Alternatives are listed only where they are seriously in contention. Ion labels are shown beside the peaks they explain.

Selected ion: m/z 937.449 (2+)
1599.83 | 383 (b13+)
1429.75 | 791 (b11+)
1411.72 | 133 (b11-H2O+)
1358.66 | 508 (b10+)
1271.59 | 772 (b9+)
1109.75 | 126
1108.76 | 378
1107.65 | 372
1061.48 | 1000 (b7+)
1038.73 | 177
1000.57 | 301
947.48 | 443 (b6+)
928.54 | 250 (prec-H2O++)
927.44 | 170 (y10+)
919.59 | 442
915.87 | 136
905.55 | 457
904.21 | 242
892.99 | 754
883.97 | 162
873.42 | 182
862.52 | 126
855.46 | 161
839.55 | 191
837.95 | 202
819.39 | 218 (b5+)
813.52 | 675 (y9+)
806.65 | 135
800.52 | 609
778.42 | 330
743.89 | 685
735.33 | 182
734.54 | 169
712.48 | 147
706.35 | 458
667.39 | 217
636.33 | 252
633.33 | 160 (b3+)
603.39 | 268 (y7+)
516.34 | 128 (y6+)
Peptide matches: {"[+229.1629]-C[+57.0215]DQDAQNPLSAGLQGA": "confident"}
Modifications: a TMT 6/10/11-plex tag on the N-terminus and carbamidomethylation on C1; Chemical formula: C73[13C]4H125N22[15N]O29S; Matched intensity: 44%; Species: Homo sapiens; Observed mass: 1872.883 Da

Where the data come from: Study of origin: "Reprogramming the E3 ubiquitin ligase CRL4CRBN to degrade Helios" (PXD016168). The sample is from Homo sapiens. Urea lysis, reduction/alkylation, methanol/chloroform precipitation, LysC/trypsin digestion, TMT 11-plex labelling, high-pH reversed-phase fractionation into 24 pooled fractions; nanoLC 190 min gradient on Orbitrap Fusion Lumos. Sample conditions: run type: fraction series; strain: Jurkat; material: cells; health: T-cell acute lymphoblastic leukemia cell line; time: 4 hours; tmt channels: vehicle (DMSO) x3, ALV1 1 µM, ALV2 1 µM; fraction: 10. Digestion of the proteins employed trypsin. The fragmentation method was CID, and the measurements were made on Orbitrap Fusion Lumos. Fragments were measured at unit resolution, so match them within 0.5 m/z.